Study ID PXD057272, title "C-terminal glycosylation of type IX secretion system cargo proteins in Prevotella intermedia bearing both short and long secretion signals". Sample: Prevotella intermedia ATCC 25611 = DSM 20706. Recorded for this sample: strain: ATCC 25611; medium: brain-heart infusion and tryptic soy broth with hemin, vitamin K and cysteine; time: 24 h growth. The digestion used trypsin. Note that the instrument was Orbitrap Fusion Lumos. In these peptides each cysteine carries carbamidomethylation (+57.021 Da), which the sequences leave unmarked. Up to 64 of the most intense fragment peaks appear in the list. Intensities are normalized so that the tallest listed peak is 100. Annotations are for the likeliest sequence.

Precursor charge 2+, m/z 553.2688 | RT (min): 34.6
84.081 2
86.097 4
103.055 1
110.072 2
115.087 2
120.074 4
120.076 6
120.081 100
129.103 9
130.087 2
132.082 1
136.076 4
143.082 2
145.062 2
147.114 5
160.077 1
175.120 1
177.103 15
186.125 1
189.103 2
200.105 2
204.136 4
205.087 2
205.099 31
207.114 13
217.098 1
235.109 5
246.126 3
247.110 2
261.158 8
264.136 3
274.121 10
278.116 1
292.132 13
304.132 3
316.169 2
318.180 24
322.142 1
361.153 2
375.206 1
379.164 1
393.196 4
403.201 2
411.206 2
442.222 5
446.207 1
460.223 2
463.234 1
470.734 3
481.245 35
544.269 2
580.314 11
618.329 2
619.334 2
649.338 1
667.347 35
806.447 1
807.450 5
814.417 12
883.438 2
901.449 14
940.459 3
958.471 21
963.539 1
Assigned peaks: y1 +K 147.114 | y2 +G 204.136 | y3 +G 261.158 | y4 +G 318.180 | y5 +Y 481.245 | y6 +V 580.314 | y7 +S 667.347 | y8 +F 814.417 | y9 +S 901.449 | y10 +G 958.471 | b2 +FG 205.099 | b3 +S 292.132 | y1-H2O 129.103 | y1-NH3 130.087 | y2-H2O 186.125 | y7-H2O 649.338 | y9-H2O 883.438 | y9-H2O++ 442.222 | y10-H2O 940.459 | y10-H2O++ 470.734 | b3-H2O 274.121 | a2 177.103 | a3 264.136 | precursor-H2O++ 544.269 | internal GS 145.062 | internal SF-CO 207.114 | internal SF-H2O 217.098 | internal SF 235.109 | internal YGG 278.116 | internal SFS-H2O 304.132 | internal SFS 322.142 | internal GSFS 379.164 | imm. K-NH3 84.081 | imm. F 120.081 | imm. Y 136.076
Proposed sequence: FGSFSVYGGGK - 0.99
Molecular formula: C52H72N12O15
Precursor mass error: -0.9 ppm
Backbone bonds with an ion: 10 of 10
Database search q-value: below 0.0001
Order not fixed by the main ion series: none